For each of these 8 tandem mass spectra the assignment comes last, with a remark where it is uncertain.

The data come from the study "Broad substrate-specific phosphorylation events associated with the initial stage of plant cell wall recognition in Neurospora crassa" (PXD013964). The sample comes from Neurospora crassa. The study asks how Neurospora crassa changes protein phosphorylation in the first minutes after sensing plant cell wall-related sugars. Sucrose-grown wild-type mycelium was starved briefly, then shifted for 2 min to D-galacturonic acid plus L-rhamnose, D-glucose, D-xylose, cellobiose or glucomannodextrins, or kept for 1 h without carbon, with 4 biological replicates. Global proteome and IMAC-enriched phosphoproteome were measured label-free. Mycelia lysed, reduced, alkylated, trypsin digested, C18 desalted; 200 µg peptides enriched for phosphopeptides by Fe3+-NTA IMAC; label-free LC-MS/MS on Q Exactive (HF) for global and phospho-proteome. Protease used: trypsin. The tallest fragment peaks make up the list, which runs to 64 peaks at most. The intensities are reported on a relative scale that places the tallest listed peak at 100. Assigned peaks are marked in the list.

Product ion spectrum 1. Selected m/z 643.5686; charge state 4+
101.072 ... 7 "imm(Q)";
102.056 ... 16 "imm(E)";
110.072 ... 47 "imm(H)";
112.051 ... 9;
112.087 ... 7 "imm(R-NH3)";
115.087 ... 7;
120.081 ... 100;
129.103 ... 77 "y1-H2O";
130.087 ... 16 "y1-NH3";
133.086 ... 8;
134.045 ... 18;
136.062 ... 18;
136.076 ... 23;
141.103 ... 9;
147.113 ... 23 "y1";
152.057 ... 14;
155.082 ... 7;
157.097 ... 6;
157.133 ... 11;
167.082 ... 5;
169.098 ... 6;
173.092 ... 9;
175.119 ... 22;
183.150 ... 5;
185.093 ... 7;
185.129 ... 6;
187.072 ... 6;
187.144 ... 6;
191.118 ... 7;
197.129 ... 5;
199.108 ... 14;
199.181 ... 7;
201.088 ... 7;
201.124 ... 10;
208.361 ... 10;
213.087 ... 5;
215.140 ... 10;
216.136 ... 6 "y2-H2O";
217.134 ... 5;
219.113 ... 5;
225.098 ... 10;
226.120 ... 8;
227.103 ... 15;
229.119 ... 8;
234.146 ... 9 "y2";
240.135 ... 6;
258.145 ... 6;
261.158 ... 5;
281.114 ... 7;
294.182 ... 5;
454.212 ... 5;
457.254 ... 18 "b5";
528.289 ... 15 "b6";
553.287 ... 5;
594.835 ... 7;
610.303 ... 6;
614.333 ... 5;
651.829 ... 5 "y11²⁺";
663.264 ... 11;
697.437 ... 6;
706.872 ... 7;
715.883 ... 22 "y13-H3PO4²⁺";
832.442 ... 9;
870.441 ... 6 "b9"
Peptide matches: {"RAASAANLDATPEVNGRPIS[Phospho]QHSK as its M+1 isotope": "medium, 75%", "RAASAANLDAT[Phospho]PEVNGRPISQHSK as its M+1 isotope": "very low, 10%", "RAASAANLDATPEVNGRPISQHS[Phospho]K as its M+1 isotope": "very low, 5%"}
The site of the modification is ambiguous.
Protein: Ras guanyl-nucleotide exchange factor RasGEF (NCU01782, Q7RYJ8)
Residues: 470-493

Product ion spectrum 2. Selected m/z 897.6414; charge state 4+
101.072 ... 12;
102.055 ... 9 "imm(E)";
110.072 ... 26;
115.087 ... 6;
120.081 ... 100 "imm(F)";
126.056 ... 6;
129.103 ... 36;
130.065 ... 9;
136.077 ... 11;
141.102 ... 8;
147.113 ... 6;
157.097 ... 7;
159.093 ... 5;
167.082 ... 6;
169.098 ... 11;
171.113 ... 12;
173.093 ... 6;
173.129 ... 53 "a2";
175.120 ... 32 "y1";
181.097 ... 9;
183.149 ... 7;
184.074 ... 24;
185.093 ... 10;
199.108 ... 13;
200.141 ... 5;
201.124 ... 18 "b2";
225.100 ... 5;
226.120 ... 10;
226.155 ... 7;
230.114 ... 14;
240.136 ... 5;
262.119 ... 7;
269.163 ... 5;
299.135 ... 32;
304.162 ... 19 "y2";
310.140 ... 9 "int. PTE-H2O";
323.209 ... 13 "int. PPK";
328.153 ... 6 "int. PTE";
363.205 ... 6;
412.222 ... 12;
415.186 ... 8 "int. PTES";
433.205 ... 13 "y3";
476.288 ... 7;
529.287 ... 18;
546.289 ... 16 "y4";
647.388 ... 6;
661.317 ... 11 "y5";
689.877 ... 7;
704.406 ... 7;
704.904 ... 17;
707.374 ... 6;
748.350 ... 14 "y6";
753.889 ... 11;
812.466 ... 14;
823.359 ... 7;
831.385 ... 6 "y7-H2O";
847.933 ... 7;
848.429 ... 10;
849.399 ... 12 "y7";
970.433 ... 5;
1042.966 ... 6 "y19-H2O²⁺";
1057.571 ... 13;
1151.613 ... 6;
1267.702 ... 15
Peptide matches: {"TVPTESFFNFFS[Phospho]PPKAPTDDDESTTSDIEER as its M+1 isotope": "very low, 35%", "TVPTESFFNFFSPPKAPTDDDES[Phospho]TTSDIEER as its M+1 isotope": "very low, 20%", "TVPTES[Phospho]FFNFFSPPKAPTDDDESTTSDIEER as its M+1 isotope": "very low, 10%", "TVPTESFFNFFSPPKAPT[Phospho]DDDESTTSDIEER as its M+1 isotope": "very low, 10%"}
The site of the modification is ambiguous.

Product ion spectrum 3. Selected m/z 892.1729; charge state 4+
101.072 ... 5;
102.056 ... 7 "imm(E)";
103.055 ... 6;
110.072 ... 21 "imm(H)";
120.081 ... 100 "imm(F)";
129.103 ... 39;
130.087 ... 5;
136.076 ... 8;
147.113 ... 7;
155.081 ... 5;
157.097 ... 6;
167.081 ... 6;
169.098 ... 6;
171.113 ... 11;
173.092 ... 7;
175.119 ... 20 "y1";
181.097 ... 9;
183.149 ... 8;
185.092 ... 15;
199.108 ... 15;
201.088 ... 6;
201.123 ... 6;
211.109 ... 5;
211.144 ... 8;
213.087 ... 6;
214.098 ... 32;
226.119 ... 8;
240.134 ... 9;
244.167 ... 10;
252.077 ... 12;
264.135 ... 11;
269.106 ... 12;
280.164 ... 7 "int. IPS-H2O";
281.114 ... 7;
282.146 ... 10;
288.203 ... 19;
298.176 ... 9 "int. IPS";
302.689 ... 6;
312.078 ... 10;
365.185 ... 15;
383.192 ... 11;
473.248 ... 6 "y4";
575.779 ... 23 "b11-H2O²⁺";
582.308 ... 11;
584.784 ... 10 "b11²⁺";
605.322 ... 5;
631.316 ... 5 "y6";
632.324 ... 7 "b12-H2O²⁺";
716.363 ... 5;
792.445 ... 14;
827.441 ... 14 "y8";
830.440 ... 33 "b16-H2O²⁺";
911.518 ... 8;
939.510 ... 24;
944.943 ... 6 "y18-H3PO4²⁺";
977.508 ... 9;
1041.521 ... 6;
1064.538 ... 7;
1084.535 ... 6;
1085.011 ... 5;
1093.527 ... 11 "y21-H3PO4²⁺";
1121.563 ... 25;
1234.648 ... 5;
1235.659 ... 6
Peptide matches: {"KLNIDDSHSGTIPSIVFDDSEGRSS[Phospho]PVGTPNSR as its M+1 isotope": "very low, 25%", "KLNIDDSHSGTIPS[Phospho]IVFDDSEGRSSPVGTPNSR as its M+1 isotope": "very low, 5%", "KLNIDDSHSGTIPSIVFDDS[Phospho]EGRSSPVGTPNSR as its M+1 isotope": "very low, 5%", "KLNIDDSHSGTIPSIVFDDSEGRS[Phospho]SPVGTPNSR as its M+1 isotope": "very low, 5%"}
The site of the modification is ambiguous.

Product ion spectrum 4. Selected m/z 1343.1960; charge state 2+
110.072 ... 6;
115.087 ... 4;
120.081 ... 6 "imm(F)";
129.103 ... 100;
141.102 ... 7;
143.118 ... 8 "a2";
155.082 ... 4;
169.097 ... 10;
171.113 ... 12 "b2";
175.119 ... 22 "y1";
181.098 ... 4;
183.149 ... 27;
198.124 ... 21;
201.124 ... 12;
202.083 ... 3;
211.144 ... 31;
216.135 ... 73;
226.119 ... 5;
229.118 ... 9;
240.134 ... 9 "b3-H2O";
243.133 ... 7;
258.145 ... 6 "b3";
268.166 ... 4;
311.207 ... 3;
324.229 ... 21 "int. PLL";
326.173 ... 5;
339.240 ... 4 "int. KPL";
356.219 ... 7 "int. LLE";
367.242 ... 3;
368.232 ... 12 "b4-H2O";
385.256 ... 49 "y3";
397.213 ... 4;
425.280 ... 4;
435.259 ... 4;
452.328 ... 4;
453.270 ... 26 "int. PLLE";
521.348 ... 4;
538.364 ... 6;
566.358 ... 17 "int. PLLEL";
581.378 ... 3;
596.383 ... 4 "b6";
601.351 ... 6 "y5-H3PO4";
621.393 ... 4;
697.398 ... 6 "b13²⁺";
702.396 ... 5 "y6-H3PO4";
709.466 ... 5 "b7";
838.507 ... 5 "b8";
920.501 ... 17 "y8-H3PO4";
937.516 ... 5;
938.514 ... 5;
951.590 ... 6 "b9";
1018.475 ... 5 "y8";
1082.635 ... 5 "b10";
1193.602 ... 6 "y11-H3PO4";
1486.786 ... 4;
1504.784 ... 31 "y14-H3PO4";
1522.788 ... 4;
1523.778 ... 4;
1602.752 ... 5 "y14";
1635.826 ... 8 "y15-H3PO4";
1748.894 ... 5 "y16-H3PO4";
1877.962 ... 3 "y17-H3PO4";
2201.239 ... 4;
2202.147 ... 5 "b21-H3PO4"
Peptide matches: {"GLSKPLLELMPTLGTDAFTFS[Phospho]PIR as its M+1 isotope": "high, 98%"}
Explained intensity: 45%
Cleavages seen: 11 of 23
Protein: Thiamine thiazole synthase (NCU06110, Q1K6I4)
Residues: 35-58

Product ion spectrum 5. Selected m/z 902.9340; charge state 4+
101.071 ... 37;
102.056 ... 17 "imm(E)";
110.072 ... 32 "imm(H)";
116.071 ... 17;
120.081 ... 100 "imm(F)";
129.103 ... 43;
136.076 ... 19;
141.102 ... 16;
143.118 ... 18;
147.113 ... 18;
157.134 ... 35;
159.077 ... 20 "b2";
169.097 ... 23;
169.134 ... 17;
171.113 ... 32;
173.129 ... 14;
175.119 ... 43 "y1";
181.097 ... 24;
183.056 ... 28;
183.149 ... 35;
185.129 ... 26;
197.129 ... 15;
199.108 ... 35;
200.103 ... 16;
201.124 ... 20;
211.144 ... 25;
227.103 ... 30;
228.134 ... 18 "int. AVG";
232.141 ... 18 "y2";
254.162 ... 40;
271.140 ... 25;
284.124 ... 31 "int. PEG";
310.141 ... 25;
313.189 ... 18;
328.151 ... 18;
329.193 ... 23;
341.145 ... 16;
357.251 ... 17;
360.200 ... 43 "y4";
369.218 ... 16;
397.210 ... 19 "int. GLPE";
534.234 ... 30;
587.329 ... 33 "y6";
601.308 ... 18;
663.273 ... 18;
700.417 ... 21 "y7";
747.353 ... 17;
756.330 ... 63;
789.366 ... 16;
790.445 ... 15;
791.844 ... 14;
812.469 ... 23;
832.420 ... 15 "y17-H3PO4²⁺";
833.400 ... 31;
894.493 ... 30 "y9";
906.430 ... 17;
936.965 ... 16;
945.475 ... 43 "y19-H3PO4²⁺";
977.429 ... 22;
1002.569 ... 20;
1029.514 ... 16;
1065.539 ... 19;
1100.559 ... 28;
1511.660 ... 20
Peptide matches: {"SATGFSELEASSLAVGLPEGLMGNS[Phospho]EVGHLNIGAGR as its M+1 isotope": "fairly high, 85%"}
Explained intensity: 30%
Cleavages seen: 7 of 35
Protein: 2,3-bisphosphoglycerate-independent phosphoglycerate mutase (emp-6, Q7S5B2)
Residues: 43-78

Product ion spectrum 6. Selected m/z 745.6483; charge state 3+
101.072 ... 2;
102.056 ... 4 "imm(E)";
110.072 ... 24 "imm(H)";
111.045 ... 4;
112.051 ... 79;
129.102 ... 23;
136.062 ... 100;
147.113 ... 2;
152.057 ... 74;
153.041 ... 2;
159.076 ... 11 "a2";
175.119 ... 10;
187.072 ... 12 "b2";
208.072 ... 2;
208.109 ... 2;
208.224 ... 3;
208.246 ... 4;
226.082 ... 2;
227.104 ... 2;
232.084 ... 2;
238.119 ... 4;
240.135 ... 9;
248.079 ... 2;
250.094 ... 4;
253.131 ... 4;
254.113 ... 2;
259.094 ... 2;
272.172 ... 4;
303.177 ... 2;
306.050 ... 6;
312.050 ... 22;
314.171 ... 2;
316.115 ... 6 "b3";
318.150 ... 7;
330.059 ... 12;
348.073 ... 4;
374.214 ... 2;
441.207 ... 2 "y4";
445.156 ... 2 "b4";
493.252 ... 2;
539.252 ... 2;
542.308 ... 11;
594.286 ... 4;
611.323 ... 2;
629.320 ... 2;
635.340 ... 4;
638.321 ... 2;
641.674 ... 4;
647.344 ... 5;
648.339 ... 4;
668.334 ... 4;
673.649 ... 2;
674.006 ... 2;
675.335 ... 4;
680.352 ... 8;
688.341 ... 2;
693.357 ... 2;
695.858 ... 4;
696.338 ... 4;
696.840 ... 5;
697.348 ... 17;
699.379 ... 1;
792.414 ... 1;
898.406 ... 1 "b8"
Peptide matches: {"DAEEKPEVHSGSATTS[Phospho]SHGEV as its M+1 isotope": "very low, 10%", "DAEEKPEVHSGSATTSS[Phospho]HGEV as its M+1 isotope": "very low, 10%", "DAEEKPEVHSGSAT[Phospho]TSSHGEV as its M+1 isotope": "very low, 10%", "DAEEKPEVHSGS[Phospho]ATTSSHGEV as its M+1 isotope": "very low, 10%"}
The site of the modification is ambiguous.

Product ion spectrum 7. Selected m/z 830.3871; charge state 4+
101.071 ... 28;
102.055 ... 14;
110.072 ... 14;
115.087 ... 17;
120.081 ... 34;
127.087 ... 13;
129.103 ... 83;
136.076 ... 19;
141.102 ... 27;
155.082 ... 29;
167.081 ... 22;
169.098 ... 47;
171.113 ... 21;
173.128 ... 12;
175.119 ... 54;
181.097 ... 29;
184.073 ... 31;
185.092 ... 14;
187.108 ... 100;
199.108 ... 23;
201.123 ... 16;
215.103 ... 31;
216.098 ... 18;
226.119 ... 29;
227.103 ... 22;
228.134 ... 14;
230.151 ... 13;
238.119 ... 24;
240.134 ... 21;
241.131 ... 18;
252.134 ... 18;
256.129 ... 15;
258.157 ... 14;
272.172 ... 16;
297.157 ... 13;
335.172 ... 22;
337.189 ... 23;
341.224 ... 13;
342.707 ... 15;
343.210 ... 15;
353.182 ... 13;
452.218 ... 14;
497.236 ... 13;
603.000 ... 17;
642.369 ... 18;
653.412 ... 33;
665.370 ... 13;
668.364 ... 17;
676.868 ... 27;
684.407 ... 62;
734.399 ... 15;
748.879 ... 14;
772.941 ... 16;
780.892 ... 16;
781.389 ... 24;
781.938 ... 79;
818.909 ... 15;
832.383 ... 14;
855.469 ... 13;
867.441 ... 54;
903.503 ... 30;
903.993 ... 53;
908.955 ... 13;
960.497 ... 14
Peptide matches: no confident match

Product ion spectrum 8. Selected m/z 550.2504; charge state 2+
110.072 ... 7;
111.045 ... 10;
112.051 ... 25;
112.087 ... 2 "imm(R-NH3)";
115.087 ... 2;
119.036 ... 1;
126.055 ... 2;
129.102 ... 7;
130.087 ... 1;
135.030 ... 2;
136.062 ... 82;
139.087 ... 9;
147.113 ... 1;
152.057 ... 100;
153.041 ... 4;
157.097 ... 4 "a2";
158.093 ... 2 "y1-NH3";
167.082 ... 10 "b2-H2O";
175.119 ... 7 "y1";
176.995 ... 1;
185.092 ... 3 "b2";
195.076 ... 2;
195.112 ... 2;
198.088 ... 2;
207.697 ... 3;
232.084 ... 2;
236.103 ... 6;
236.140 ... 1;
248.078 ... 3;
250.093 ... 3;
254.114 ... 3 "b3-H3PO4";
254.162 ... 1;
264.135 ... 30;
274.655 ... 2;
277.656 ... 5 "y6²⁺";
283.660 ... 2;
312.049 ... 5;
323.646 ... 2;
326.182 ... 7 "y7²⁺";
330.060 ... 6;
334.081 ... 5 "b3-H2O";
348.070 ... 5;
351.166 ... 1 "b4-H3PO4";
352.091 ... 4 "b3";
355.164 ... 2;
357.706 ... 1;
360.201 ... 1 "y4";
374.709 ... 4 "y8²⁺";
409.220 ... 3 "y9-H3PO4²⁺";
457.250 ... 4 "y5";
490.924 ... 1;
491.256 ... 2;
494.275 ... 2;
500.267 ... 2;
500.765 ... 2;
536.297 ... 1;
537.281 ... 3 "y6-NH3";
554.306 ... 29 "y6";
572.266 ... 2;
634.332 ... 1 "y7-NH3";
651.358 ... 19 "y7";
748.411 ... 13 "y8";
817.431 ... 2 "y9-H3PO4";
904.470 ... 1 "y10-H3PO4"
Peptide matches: {"PSS[Phospho]PPPPGGAR": "high, 98%"}
Explained intensity: 28%
Cleavages seen: 7 of 10
Protein: Uncharacterized protein (NCU08379, Q7SGN7)
Residues: 25-35